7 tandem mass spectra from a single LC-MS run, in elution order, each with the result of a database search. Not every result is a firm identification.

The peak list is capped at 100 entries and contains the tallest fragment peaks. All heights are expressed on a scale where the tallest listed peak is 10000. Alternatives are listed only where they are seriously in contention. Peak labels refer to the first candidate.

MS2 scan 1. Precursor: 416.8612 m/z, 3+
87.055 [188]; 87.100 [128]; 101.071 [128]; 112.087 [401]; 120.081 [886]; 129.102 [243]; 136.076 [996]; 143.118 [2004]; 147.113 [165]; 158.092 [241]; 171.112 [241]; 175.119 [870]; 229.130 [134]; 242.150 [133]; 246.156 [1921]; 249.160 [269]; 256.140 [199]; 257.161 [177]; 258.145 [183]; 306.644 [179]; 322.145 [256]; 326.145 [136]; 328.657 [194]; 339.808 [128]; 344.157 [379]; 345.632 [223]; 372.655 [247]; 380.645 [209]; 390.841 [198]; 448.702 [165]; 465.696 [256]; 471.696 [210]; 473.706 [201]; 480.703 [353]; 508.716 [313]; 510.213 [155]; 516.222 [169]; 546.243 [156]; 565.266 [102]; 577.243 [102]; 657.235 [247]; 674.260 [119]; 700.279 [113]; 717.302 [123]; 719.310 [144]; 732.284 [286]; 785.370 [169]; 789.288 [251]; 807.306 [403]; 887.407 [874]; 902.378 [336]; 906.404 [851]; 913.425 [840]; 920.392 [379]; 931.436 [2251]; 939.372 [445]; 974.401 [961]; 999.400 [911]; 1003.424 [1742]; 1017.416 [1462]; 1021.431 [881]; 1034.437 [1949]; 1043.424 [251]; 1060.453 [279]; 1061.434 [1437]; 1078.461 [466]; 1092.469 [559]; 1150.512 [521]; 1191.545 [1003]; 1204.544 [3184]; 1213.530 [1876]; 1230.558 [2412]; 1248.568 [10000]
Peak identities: none made
Leading candidate: unassigned
Neutral mass: 1247.562 Da

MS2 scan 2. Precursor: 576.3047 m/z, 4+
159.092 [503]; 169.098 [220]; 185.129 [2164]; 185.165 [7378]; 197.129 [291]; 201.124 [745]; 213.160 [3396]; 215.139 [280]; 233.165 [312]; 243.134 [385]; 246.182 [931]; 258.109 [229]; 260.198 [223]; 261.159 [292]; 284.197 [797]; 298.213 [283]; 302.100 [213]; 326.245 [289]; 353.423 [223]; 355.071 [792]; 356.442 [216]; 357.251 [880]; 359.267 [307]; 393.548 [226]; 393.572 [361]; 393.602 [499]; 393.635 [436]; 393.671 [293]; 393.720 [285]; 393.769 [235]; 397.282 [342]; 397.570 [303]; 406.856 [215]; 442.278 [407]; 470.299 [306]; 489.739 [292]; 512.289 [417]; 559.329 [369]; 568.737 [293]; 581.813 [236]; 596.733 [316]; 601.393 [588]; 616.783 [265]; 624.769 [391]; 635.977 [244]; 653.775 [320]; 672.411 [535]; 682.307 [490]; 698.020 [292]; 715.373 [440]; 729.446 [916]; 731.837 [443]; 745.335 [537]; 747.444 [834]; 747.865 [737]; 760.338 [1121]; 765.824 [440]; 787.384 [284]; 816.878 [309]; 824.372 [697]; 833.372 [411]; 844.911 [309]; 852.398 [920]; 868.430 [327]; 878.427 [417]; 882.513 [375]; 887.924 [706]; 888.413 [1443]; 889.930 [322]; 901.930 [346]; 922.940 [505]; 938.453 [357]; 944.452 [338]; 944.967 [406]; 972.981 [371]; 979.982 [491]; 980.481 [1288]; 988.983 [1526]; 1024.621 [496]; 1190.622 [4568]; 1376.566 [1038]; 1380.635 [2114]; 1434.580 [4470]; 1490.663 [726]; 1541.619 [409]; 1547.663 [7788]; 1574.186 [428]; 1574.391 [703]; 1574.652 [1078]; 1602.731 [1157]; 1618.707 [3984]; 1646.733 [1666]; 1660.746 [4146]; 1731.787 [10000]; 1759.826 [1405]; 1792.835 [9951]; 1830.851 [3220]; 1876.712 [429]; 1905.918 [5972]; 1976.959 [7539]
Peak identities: 246.182 y2, 359.267 y3, 601.393 y5, 729.446 y6, 1380.635 y12, 1792.835 y17, 1905.918 y18, 1976.959 y19, 988.983 y19^2, 213.160 b2, 326.245 b3, 397.282 b4, 470.299 y4-H2O, 682.307 y12-NH3^2, 887.924 y17-H2O^2, 888.413 y17-NH3^2, 944.452 y18-H2O^2, 979.982 y19-H2O^2, 980.481 y19-NH3^2, 185.165 a2, 284.197 int(VIA), 298.213 int(IAL)
Leading candidate: IVIALGGNALGNSPEEQLELVK with a calcium ion in place of two protons (+37.947 Da); the site is not settled
P(correct): 0.40
Neutral mass: 2301.190 Da

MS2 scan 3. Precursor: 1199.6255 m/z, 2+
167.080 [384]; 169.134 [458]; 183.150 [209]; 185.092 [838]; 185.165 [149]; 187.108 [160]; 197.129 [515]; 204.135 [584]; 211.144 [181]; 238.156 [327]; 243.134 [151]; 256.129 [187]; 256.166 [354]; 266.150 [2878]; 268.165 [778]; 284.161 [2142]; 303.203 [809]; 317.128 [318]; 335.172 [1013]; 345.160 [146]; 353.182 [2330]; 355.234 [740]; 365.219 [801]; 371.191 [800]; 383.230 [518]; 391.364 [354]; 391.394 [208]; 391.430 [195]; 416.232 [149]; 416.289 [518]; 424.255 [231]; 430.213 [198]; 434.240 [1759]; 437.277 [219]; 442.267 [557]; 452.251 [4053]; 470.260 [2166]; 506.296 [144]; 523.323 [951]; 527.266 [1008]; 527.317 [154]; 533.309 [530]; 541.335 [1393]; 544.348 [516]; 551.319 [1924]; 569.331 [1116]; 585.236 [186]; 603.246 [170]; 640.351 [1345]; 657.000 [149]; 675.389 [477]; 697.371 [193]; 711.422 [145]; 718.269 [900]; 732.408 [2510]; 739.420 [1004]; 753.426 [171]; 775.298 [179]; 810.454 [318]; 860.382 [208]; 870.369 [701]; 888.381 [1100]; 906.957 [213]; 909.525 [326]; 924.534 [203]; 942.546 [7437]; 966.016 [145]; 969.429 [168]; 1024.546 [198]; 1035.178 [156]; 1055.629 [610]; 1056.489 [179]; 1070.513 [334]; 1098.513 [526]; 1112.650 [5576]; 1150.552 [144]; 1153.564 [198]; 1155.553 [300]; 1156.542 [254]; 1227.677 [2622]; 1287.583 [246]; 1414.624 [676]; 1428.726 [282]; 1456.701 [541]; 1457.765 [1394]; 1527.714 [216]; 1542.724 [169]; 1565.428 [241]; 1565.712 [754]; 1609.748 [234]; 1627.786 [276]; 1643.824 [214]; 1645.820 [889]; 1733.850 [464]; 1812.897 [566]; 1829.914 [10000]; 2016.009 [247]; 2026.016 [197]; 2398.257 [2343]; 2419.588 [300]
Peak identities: 204.135 y2, 303.203 y3, 416.289 y4, 544.348 y5, 675.389 y6, 732.408 y7, 942.546 y9, 1055.629 y10, 1112.650 y11, 1227.677 y12, 1457.765 y14, 1645.820 y16, 1829.914 y18, 2016.009 y20, 197.129 b2, 284.161 b3, 383.230 b4, 470.260 b5, 569.331 b6, 1456.701 b15, 187.108 y2-NH3, 527.317 y5-NH3, 1812.897 y18-NH3, 266.150 b3-H2O, 365.219 b4-H2O, 452.251 b5-H2O, 551.319 b6-H2O, 1153.564 b12-H2O, 169.134 a2, 256.166 a3, 355.234 a4, 442.267 a5, 541.335 a6, 167.080 int(PS-H2O), 183.150 int(LP-CO), 185.092 int(PS), 211.144 int(LP), 268.165 int(GLP), 317.128 int(GMQ), 371.191 int(PSVS), 430.213 int(IGMQ), 527.266 int(PIGMQ), 603.246 int(PSGMTE), 640.351 int(PIGMQI)
Leading candidate: VPSVSVPSGMTEN[Deamidated]GLPIGMQIVGK
P(correct): 0.99
PTMs: deamidation on N13
Calculated monoisotopic mass: 2397.2284 Da
Precursor mass error: +3.4 ppm
Cleavages seen: 17 of 23
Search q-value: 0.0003
Neutral mass: 2397.236 Da

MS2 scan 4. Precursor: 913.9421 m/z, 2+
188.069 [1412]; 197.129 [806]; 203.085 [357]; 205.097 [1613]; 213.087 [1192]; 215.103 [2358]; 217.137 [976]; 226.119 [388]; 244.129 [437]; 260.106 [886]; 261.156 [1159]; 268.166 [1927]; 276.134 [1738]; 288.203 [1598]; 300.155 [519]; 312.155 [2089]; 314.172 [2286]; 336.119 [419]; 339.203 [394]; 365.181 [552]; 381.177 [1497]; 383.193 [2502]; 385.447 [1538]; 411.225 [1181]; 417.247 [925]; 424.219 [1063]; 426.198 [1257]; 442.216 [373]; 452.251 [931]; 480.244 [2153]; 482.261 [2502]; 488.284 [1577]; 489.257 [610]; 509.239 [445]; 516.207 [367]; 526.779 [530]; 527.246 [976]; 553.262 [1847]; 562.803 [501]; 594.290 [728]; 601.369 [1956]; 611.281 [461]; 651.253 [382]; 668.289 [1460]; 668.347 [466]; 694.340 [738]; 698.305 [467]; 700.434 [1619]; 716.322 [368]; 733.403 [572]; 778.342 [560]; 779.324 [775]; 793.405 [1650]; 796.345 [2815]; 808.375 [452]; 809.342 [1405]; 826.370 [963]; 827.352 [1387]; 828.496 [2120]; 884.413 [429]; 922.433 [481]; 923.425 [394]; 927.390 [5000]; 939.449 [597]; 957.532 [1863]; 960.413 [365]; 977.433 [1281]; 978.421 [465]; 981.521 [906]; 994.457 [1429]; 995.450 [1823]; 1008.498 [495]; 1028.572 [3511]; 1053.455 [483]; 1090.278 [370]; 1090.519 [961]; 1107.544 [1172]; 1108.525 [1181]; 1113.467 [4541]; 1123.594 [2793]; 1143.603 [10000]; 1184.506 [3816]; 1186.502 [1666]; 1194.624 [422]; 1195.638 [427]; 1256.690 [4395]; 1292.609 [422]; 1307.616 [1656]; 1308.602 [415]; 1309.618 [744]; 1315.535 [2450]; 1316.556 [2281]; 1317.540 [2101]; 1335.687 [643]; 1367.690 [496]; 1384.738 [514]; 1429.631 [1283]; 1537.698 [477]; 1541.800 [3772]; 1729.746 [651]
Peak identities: 205.097 y1, 276.134 y2, 215.103 b2, 314.172 b3, 411.225 b4, 482.261 b5, 694.340 b7, 793.405 b8, 1008.498 b10, 1307.616 b13
Leading candidate: VDVPAPDVNTNGQIMAW
P(correct): 0.90
PTMs: none
Calculated monoisotopic mass: 1825.8669 Da
Precursor mass error: +1.5 ppm
Cleavages seen: 10 of 16
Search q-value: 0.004
Neutral mass: 1825.870 Da

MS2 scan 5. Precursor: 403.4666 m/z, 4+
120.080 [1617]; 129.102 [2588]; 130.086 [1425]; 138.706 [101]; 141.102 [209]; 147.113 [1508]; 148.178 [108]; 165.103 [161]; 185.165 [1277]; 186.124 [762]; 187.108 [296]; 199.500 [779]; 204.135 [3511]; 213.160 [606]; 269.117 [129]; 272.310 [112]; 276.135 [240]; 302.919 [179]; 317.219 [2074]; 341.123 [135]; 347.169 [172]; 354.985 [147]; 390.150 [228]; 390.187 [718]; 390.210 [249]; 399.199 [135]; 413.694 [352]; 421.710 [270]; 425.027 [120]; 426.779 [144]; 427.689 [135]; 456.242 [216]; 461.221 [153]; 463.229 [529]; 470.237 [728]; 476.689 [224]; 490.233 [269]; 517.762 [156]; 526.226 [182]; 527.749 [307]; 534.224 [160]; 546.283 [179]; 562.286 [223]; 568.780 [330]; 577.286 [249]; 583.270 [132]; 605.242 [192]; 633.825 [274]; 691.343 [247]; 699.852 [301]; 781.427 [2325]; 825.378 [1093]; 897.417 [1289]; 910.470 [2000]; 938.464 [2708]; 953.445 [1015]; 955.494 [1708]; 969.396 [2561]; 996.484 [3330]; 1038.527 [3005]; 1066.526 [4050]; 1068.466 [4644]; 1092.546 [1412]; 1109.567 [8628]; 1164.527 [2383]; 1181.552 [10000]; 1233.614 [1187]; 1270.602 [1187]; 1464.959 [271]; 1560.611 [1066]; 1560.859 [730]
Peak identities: 147.113 y1, 204.135 y2, 317.219 y3, 562.286 y10^2, 699.852 y12^2, 213.160 b2, 938.464 b8, 1066.526 b9, 1181.552 b10, 129.102 y1-H2O, 130.086 y1-NH3, 186.124 y2-H2O, 187.108 y2-NH3, 461.221 y8-H2O^2, 517.762 y9-H2O^2, 1233.614 y11-H2O, 691.343 y12-NH3^2, 1164.527 b10-NH3, 185.165 a2, 910.470 a8, 1038.527 a9, 276.135 int(FQ), 347.169 int(FQA), 120.080 immonium F
Leading candidate: LVFQALVEQDLLGK plus a calcium ion in place of two protons (+37.947 Da), site not determined
P(correct): 0.90
Neutral mass: 1609.837 Da

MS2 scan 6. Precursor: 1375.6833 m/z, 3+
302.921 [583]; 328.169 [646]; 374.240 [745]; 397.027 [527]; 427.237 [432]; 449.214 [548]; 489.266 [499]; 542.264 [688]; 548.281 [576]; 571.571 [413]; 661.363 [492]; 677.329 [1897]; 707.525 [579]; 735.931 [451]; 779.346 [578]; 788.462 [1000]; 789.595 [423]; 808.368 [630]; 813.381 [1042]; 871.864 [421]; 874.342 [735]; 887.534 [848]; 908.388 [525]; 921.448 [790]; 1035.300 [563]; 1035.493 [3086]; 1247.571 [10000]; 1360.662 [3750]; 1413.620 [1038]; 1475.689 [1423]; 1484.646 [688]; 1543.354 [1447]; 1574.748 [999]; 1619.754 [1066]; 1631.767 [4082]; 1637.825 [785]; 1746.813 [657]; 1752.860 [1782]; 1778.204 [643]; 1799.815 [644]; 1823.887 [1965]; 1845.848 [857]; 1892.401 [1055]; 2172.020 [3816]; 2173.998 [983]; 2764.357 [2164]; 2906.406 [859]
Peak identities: 374.240 y4, 489.266 y5, 677.329 y7, 808.368 y8, 921.448 y9, 1035.493 y10, 1247.571 y12, 1360.662 y13, 1475.689 y14, 1574.748 y15, 1631.767 y16, 1746.813 y17, 1845.848 y18, 788.462 b7, 887.534 b8, 1637.825 b15, 1752.860 b16, 1823.887 b17, 2764.357 b26, 328.169 int(PVM), 427.237 int(PVMV), 449.214 int(PVDH), 542.264 int(PVMVD), 548.281 int(PVDHV)
Leading candidate: IILPVDHVC[Carbamidomethyl]AETFAADAKPVMVDGVDIPDNLMGMDVGAK selected as M+1
P(correct): 0.90
PTMs: carbamidomethylation on C9
Calculated monoisotopic mass: 4123.0138 Da
Cleavages seen: 18 of 38
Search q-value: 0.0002
Neutral mass: 4124.028 Da (M+1 peak)

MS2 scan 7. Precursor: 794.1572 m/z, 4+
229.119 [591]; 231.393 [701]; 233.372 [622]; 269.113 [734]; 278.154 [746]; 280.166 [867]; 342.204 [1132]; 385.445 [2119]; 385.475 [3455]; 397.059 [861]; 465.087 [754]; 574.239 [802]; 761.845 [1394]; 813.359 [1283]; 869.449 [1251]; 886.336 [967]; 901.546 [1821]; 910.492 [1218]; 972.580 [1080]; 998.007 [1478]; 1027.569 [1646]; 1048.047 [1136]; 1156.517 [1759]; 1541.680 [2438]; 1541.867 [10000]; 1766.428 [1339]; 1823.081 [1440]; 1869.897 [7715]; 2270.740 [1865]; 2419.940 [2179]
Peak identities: 278.154 y2, 1156.517 y9, 1869.897 y16, 229.119 b2, 342.204 b3, 1027.569 b9, 910.492 b8-H2O
Leading candidate: DLLLKEESVLYPTSLAMISEKEFEEMK selected as M+1
P(correct): 0.60
Neutral mass: 3172.600 Da (M+1 peak)

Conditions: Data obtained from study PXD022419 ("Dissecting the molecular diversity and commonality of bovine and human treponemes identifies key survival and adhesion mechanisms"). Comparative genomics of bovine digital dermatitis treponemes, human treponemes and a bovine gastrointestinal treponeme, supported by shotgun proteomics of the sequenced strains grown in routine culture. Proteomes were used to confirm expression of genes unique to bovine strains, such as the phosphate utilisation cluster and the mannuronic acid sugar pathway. Conditions of this sample: organism: Treponema phagedenis; material: cell pellet. Digestion protease: trypsin. MS/MS acquired on Q Exactive.